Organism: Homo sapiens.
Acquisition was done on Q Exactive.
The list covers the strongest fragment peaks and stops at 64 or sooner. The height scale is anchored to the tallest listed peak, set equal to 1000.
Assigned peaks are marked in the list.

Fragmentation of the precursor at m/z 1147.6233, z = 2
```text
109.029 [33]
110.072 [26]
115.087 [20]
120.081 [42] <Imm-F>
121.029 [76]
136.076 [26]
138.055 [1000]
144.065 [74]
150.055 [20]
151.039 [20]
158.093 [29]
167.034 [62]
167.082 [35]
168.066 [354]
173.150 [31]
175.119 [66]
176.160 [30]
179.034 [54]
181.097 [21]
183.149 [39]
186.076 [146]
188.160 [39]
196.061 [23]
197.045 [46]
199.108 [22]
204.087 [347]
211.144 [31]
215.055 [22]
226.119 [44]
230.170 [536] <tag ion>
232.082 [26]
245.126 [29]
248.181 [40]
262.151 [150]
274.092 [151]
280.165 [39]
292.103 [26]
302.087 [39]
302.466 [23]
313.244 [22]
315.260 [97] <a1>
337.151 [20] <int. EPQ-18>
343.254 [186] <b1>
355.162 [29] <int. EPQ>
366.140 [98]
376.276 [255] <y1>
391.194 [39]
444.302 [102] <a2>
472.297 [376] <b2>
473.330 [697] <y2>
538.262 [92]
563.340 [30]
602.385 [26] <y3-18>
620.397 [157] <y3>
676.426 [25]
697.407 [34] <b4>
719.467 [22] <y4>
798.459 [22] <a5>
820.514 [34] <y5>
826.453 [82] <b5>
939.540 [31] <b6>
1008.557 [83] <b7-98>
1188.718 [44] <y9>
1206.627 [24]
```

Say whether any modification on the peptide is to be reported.
Yes. To report: a TMT 6/10/11-plex tag on the N-terminus, phosphorylation on S7 and a TMT 6/10/11-plex tag on K16.

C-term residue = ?
Lysine, K.

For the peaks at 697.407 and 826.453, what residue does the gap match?
Gap 129.046: glutamate (E), residue mass 129.043.

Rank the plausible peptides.
(+229.16)-LEPQELS(+79.97)PLSATVFPK(+229.16) (very high, 99%)

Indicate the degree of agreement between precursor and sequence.
Calculated m/z: 1147.6261; error: -2.4 ppm.

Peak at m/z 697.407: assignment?
Peak at m/z 697.407, assigned b4: the first 4 residues (LEPQ), charge 1+.

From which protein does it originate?
GON-4-like protein (GON4L, Q3T8J9), residues 1249 to 1264 (shared; other genes: 1).